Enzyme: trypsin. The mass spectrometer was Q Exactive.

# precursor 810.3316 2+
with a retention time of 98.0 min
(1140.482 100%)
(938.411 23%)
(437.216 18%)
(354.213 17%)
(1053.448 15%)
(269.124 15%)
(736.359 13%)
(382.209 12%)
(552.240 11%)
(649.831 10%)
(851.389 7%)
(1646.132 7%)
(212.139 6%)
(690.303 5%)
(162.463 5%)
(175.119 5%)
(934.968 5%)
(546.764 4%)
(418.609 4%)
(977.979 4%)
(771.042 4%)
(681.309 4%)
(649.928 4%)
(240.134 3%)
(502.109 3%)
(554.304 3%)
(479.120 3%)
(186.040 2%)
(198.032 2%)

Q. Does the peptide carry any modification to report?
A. Modified: yes (phosphorylation on S4).

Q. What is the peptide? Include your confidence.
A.
1. AAGS(+79.97)ISDSDALDFDR 99%

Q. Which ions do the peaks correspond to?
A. 175.12 = y1, 269.12 = b4-98, 382.21 = b5-98, 437.22 = y3, 552.24 = y4, 690.30 = y13-98^2, 736.36 = y6, 851.39 = y7, 938.41 = y8, 1053.45 = y9, 1140.48 = y10

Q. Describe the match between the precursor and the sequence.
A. That is an error of -1.6 ppm, since the calculated m/z is 810.3329.